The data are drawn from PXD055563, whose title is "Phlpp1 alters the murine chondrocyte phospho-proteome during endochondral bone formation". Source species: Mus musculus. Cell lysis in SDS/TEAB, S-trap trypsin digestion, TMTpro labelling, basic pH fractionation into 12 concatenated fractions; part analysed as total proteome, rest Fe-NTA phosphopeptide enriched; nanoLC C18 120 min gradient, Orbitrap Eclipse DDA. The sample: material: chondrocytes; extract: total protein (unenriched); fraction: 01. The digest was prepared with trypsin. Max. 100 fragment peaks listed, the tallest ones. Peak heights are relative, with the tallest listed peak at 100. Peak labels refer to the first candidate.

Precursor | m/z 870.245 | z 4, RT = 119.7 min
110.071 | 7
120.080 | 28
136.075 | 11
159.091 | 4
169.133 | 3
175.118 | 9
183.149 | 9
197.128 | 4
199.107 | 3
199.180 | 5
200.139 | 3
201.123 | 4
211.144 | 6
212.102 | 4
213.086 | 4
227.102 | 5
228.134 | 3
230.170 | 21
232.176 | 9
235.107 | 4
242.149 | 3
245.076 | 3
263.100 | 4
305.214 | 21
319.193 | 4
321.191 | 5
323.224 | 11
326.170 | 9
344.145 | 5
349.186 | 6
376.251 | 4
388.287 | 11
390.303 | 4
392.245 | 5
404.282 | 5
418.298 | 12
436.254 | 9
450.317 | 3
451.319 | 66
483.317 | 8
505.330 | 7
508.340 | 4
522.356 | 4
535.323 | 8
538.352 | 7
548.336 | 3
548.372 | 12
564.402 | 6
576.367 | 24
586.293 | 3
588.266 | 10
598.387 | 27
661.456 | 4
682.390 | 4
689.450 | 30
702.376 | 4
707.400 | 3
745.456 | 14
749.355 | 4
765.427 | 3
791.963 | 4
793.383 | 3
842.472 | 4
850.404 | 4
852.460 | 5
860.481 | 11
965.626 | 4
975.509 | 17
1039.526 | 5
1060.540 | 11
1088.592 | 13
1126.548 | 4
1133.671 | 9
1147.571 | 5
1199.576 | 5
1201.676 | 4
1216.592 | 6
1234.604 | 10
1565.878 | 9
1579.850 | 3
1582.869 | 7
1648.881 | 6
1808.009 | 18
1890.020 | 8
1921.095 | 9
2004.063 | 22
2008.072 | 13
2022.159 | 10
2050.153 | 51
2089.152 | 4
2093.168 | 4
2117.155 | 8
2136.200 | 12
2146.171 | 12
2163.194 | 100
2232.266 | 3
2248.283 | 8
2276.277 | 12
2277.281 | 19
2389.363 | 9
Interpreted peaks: 451.319: y1 | 598.387: y2 | 745.456: y3 | 860.481: y4 | 975.509: y5 | 1088.592: y6 | 1201.676: y7 | 418.298: b1 | 965.626: b3 | 483.317: b3^2 | 791.963: b8^2 | 2050.153: b12 | 2277.281: b14 | 842.472: y4-H2O | 1565.878: b8-NH3 | 2146.171: b13-H2O | 390.303: a1 | 2022.159: a12 | 344.145: internal LDD | 120.080: imm. F | 305.214: tag ion
Proposed sequence: (+304.21)-IK(+304.21)DAFERNPELQNLLLDDFFK(+304.21) - 99%
Modified residues: a TMTpro tag on the N-terminus, a TMTpro tag on K2 and a TMTpro tag on K21; Cleavages seen: 11 of 20; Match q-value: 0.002; Protein match: 6-phosphogluconate dehydrogenase, decarboxylating (Pgd, Q9DCD0); Residues: 376-396; Measured neutral mass: 3476.951 Da